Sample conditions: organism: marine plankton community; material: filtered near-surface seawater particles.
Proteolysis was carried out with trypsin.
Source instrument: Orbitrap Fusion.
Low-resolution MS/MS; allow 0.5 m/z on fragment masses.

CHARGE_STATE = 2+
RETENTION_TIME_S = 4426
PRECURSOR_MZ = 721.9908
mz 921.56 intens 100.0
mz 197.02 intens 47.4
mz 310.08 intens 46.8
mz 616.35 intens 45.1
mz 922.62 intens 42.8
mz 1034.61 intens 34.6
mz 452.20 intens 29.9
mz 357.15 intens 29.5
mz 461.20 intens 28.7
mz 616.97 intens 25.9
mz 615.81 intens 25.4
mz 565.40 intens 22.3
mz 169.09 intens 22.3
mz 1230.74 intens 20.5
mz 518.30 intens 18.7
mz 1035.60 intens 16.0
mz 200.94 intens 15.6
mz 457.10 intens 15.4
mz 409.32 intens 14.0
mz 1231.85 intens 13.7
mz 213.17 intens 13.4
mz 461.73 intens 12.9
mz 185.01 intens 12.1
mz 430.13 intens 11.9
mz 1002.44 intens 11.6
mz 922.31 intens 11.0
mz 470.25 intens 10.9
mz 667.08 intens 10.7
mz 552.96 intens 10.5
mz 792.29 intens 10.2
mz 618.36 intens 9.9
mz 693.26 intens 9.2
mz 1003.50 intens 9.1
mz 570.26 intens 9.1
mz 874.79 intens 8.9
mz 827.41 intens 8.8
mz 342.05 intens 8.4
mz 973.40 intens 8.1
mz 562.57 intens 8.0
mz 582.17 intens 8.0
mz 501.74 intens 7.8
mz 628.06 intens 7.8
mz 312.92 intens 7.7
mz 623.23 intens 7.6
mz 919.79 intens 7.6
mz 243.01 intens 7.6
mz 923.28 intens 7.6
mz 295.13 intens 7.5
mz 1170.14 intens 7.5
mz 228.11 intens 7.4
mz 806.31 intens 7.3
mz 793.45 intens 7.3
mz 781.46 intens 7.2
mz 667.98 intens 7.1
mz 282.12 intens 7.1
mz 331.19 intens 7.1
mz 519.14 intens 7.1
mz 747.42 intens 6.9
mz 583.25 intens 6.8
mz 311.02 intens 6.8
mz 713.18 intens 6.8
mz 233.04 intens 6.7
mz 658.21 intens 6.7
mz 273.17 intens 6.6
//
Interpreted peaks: 357.15 [y3], 470.25 [y4], 921.56 [y8], 461.20 [y8^2], 1034.61 [y9], 518.30 [y9^2], 1230.74 [y11], 616.35 [y11^2], 213.17 [b2], 310.08 [b3], 409.32 [b4], 747.42 [b7], 243.01 [y2-17], 565.40 [y5-18], 185.01 [a2], 282.12 [a3], 1035.60 [y9 iso1], 1231.85 [y11 iso1]
Candidates, best first:
  VLPVIPQLILPIK, 0.99
Modifications: none | Calculated mass: 1441.9636 Da | Explained intensity: 45% | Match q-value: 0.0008